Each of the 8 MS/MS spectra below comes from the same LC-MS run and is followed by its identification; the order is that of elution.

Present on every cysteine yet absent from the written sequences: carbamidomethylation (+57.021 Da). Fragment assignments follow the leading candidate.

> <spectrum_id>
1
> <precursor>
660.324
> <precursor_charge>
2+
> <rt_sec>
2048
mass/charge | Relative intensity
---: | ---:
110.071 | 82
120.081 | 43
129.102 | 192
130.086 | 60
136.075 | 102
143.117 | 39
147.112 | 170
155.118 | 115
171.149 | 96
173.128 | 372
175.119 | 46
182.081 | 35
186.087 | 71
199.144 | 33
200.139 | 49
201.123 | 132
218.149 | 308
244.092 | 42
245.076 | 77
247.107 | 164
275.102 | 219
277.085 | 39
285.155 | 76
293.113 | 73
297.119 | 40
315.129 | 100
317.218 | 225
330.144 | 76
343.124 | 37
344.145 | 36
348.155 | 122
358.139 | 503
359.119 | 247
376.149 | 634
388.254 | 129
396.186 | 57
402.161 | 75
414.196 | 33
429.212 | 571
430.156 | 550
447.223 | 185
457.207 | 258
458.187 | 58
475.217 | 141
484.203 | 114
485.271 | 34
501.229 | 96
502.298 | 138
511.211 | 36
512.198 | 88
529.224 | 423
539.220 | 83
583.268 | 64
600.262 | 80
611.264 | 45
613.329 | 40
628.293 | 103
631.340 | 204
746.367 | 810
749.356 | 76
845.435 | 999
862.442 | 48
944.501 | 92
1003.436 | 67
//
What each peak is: y1 = 147.112, y2 = 218.149, y3 = 317.218, y4 = 388.254, y5 = 502.298, y6 = 631.340, y7 = 746.367, y8 = 845.435, y9 = 944.501, b2 = 275.102, b3 = 376.149, b4 = 475.217, b9 = 1003.436, y1-H2O = 129.102, y1-NH3 = 130.086, y2-H2O = 200.139, y2-NH3 = 201.123, y5-NH3 = 485.271, y6-H2O = 613.329, b3-H2O = 358.139, b3-NH3 = 359.119, b4-H2O = 457.207, b4-NH3 = 458.187, a2 = 247.107, a3 = 348.155, a4 = 447.223, int VV-CO = 171.149, int NA = 186.087, int VV = 199.144, int EN = 244.092, int DE = 245.076, int NAV = 285.155, int ENA-H2O = 297.119, int ENA = 315.129, int VDE = 344.145, int ENAV = 414.196, int DENA = 430.156, Y immonium = 136.075
Assignment: [Gln->pyro-Glu]-QYTVVDENAVAK - high, 99%
Modifications: cyclisation to pyroglutamate on the N-terminus | Chemical formula: C58H90N14O21 | Calculated monoisotopic mass: 1318.6405 Da

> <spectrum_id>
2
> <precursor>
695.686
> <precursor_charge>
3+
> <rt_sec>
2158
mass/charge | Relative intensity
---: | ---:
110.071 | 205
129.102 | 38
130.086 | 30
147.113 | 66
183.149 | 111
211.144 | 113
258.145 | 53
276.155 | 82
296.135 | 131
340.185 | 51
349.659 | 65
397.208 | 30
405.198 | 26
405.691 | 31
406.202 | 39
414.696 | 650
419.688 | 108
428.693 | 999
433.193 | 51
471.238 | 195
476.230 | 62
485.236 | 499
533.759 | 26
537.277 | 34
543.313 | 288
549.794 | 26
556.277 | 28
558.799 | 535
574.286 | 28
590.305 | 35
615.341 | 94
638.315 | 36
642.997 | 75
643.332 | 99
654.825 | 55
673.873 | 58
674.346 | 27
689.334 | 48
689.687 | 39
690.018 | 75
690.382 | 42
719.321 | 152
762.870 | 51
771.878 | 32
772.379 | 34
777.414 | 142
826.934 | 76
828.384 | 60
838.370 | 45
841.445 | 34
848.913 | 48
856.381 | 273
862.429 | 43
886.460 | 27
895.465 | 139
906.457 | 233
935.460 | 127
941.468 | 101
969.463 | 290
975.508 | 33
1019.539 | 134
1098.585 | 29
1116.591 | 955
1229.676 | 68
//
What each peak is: y1 = 147.113, y2 = 276.155, y5 = 543.313, y6 = 690.382, y7 = 777.414, y8 = 906.457, y9 = 1019.539, y10 = 1116.591, y10++ = 558.799, y11 = 1229.676, y11++ = 615.341, y15++ = 826.934, y16++ = 895.465, y17+++ = 642.997, b3 = 296.135, b4 = 433.193, b7 = 719.321, b8 = 856.381, b8++ = 428.693, b9 = 969.463, b9++ = 485.236, b10++ = 533.759, b11++ = 590.305, b12++ = 654.825, b14++ = 771.878, b16++ = 848.913, y1-H2O = 129.102, y1-NH3 = 130.086, y2-H2O = 258.145, y10-H2O = 1098.585, y10-H2O++ = 549.794, y16-H2O++ = 886.460, b8-H2O = 838.370, b8-H2O++ = 419.688, b9-H2O++ = 476.230, b13-H2O++ = 689.334, b14-H2O++ = 762.870, a4 = 405.198, a8 = 828.384, a9 = 941.468, parent-H2O+++ = 689.687, parent-NH3+++ = 690.018, int LP-CO = 183.149, int LP = 211.144, int PLE = 340.185, int PGIE = 397.208, int PLESF = 574.286, H immonium = 110.071, y17+++ isotope = 643.332, b14++ isotope = 772.379
Assignment: TGHHTNAHLPLESFPGIEK - high, 99%
Modifications: none | Chemical formula: C93H141N27O28 | Calculated monoisotopic mass: 2084.0439 Da

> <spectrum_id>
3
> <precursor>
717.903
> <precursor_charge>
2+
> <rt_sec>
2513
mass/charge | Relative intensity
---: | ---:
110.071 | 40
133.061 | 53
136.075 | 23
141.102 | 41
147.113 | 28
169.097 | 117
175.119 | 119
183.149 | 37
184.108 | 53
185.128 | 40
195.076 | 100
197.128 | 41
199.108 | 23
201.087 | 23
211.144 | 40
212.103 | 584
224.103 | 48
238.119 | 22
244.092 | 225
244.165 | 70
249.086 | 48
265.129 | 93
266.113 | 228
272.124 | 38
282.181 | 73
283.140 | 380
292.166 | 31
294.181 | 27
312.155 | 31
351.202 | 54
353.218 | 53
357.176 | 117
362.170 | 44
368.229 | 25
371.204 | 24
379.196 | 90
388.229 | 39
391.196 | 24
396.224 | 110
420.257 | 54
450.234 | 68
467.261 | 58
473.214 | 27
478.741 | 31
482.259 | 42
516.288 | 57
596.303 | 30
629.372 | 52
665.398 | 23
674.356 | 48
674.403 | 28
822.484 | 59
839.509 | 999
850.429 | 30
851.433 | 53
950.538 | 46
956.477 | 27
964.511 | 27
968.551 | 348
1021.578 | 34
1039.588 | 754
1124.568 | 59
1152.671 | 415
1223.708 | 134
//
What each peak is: y1 = 175.119, y3 = 388.229, y4 = 516.288, y5 = 629.372, y7 = 839.509, y7++ = 420.257, y8 = 968.551, y9 = 1039.588, y10 = 1152.671, y11 = 1223.708, b2 = 212.103, b3 = 283.140, b4 = 396.224, b5 = 467.261, b6 = 596.303, y3-NH3 = 371.204, y7-NH3 = 822.484, y8-H2O = 950.538, y9-H2O = 1021.578, b2-NH3 = 195.076, b3-H2O = 265.129, b3-NH3 = 266.113, b4-NH3 = 379.196, b5-NH3 = 450.234, a2 = 184.108, a4 = 368.229, int PA-CO = 141.102, int PA = 169.097, int PL-CO = 183.149, int AL = 185.128, int AE = 201.087, int PL = 211.144, int PAL = 282.181, int PALA = 353.218, int PALAE = 482.259, int PLIQNV = 665.398
Assignment: NPALAEPLIQNVR - high, 99%
Modifications: none | Chemical formula: C63H107N19O19 | Calculated monoisotopic mass: 1433.7991 Da

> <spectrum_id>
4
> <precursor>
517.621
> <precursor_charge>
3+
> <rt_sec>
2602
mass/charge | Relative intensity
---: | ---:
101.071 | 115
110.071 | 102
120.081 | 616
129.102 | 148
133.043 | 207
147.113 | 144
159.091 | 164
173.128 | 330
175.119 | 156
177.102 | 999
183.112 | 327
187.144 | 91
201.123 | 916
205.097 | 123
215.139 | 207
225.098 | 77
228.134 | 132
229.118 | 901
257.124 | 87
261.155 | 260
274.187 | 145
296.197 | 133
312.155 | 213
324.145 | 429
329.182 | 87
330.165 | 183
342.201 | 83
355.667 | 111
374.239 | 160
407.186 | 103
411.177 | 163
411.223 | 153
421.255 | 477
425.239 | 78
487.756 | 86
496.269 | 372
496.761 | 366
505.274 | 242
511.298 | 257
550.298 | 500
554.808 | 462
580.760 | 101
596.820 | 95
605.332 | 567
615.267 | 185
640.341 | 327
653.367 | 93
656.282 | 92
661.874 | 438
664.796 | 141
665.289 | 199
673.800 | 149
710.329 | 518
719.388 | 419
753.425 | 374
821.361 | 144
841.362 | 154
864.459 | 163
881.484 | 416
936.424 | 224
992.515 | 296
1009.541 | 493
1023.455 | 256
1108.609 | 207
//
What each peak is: y1 = 147.113, y2 = 261.155, y3 = 374.239, y4 = 511.298, y5 = 640.341, y6 = 753.425, y7 = 881.484, y8 = 1009.541, y8++ = 505.274, y9 = 1108.609, y9++ = 554.808, y10++ = 605.332, y11++ = 661.874, y12++ = 719.388, b2 = 229.118, b3 = 342.201, y1-H2O = 129.102, y7-NH3 = 864.459, y8-NH3 = 992.515, y8-H2O++ = 496.269, y8-NH3++ = 496.761, y10-NH3++ = 596.820, y11-NH3++ = 653.367, b4-H2O = 425.239, a2 = 201.123, int LT-CO = 187.144, int LT = 215.139, int VQ = 228.134, int QQ = 257.124, int DLT-H2O = 312.155, int TVQ = 329.182, int DLT = 330.165, Q immonium = 101.071, H immonium = 110.071
Assignment: LDLTVQQIEHLNK - high, 99%
Modifications: none | Chemical formula: C68H115N19O22 | Calculated monoisotopic mass: 1549.8464 Da

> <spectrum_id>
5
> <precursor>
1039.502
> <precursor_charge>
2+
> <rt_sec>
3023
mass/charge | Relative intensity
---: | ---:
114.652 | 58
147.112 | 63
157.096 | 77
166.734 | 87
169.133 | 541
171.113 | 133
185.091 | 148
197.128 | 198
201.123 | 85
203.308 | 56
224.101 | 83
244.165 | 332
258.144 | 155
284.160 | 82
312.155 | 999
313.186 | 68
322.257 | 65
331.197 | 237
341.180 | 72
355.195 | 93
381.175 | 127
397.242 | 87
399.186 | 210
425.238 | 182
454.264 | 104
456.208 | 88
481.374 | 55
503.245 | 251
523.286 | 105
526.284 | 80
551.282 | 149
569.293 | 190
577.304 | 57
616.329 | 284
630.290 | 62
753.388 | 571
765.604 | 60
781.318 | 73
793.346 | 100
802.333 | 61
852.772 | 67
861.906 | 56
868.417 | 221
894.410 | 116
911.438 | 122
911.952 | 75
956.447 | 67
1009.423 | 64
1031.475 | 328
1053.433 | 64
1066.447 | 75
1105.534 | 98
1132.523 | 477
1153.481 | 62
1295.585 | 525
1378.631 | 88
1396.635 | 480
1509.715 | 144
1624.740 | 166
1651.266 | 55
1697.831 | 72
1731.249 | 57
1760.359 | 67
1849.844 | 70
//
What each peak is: y1 = 147.112, y2 = 244.165, y3 = 331.197, y5 = 503.245, y6 = 616.329, y7 = 753.388, y8 = 868.417, y9 = 1031.475, y10 = 1132.523, y11 = 1295.585, y12 = 1396.635, y13 = 1509.715, y14 = 1624.740, b2 = 171.113, b3 = 258.144, b4 = 355.195, b5 = 454.264, b6 = 569.293, y3-H2O = 313.186, y12-H2O = 1378.631, b6-H2O = 551.282, int SP-CO = 157.096, int PV-CO = 169.133, int SP = 185.091, int PV = 197.128, int SPV = 284.160, int PVD = 312.155, int GSPV = 341.180, int SPVD = 399.186, int PVDL = 425.238, int PVDLT = 526.284
Assignment: IGSPVDLTYTYDHLGDSPK - high, 99%
Modifications: none | Chemical formula: C93H140N22O32 | Calculated monoisotopic mass: 2077.0004 Da

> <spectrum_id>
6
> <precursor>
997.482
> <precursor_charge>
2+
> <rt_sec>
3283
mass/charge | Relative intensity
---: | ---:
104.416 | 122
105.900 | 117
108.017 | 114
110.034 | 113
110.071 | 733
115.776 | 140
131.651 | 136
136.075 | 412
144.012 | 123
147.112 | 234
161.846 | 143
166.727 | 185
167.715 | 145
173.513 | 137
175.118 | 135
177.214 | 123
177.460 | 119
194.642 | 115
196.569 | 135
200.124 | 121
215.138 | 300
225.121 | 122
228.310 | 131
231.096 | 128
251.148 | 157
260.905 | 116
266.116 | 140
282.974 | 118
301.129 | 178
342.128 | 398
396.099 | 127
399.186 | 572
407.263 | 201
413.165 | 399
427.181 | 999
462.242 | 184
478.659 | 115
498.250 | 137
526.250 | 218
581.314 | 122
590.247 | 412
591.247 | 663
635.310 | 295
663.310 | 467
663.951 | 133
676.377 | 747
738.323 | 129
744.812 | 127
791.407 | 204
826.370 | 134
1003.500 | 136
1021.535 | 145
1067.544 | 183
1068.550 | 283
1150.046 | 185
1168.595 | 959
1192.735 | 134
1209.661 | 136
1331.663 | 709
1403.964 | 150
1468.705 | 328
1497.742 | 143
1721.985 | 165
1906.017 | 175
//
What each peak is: y2 = 215.138, y6 = 676.377, y7 = 791.407, y9 = 1067.544, y10 = 1168.595, y11 = 1331.663, y12 = 1468.705, b4 = 413.165, b5 = 526.250, b6 = 663.310, b7 = 826.370, b3-H2O = 266.116, a6 = 635.310, int PDE = 342.128, int TFGR = 462.242, H immonium = 110.071, Y immonium = 136.075
Assignment: APDELHYTYLDTFGRPV - high, 99%
Modifications: none | Chemical formula: C92H132N22O28 | Calculated monoisotopic mass: 1992.9581 Da

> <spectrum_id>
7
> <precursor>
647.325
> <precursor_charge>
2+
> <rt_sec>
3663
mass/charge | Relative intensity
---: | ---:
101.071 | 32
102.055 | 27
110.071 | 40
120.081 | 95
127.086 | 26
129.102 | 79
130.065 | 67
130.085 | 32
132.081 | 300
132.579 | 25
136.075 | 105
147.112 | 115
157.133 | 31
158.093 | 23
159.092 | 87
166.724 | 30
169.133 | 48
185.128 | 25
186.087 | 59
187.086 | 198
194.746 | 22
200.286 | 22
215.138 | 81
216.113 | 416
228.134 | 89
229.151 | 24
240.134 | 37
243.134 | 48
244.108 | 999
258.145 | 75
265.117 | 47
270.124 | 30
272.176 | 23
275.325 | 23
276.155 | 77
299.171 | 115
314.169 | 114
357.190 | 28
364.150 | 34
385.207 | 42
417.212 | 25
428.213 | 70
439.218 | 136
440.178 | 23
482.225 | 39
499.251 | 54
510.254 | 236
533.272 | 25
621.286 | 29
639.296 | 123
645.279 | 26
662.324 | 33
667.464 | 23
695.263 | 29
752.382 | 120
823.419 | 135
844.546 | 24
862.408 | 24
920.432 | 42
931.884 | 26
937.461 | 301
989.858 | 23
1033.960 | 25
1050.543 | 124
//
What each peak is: y1 = 147.112, y2 = 276.155, y3 = 439.218, y4 = 510.254, y5 = 639.296, y6 = 752.382, y7 = 823.419, y8 = 937.461, y9 = 1050.543, b2 = 244.108, b3 = 357.190, y1-H2O = 129.102, y1-NH3 = 130.085, y2-H2O = 258.145, y5-H2O = 621.286, y8-NH3 = 920.432, a2 = 216.113, int AL-CO = 157.133, int NA-CO = 158.093, int AL = 185.128, int NA = 186.087, int LE-CO = 215.138, int IN = 228.134, int LE = 243.134, int INA = 299.171, int ALE = 314.169, int EAY = 364.150, int ALEA = 385.207, int NALE = 428.213, E immonium = 102.055, Y immonium = 136.075, W immonium = 159.092
Assignment: GWINALEAYQ[Deamidated]K - high, 99%
Modifications: deamidation on Q10 | Chemical formula: C60H88N14O18 | Calculated monoisotopic mass: 1292.6401 Da

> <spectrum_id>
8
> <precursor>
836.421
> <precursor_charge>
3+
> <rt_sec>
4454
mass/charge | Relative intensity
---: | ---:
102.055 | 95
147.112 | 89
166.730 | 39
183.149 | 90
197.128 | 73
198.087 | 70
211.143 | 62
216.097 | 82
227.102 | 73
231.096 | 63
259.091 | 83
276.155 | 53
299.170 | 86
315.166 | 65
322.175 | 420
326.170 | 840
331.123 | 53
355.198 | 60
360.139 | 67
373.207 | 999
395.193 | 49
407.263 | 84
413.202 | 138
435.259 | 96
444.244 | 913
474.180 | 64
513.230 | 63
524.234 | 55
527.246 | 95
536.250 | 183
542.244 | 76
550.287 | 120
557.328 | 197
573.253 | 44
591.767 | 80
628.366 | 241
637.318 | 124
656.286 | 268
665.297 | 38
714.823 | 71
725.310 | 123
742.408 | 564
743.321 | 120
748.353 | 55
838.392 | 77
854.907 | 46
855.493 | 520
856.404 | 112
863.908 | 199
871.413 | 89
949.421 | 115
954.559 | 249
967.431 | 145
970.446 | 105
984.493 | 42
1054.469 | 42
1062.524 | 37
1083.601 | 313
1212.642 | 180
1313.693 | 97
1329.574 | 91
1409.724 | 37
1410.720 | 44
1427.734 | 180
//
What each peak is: y1 = 147.112, y2 = 276.155, y3 = 373.207, y4 = 444.244, y5 = 557.328, y6 = 628.366, y7 = 742.408, y8 = 855.493, y9 = 954.559, y10 = 1083.601, y11 = 1212.642, y12 = 1313.693, y13 = 1427.734, b3 = 322.175, b4 = 435.259, b5 = 550.287, b6 = 637.318, b9 = 967.431, y3-H2O = 355.198, y13-H2O = 1409.724, y13-NH3 = 1410.720, b7-H2O = 748.353, b9-H2O = 949.421, a2 = 197.128, a4 = 407.263, int LP-CO = 183.149, int NT-H2O = 198.087, int LP = 211.143, int NT = 216.097, int PE = 227.102, int TE = 231.096, int EE = 259.091, int INA = 299.170, int NSI = 315.166, int PLD = 326.170, int SEN = 331.123, int TEE = 360.139, int PLDS = 413.202, int NTEE = 474.180, int PLDSE = 542.244, int PLDSEN = 656.286, E immonium = 102.055
Assignment: [Gln->pyro-Glu]-QLPLDSENSINTEEVINAIAPEK - high, 99%
Modifications: cyclisation to pyroglutamate on the N-terminus | Chemical formula: C108H175N27O41 | Calculated monoisotopic mass: 2506.2439 Da

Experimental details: Sample origin: Homo sapiens. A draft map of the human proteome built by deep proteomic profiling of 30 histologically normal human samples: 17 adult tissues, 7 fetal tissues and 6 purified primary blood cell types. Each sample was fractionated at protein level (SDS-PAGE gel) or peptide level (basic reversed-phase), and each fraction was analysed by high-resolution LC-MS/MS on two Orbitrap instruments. Experimental condition: clinical group: histologically normal; time: adult; material: liver; extract: basic reversed-phase peptide fractionation; method: basic reversed-phase fractionation, LTQ Orbitrap Velos; fraction: 13. Fragmentation was carried out by HCD.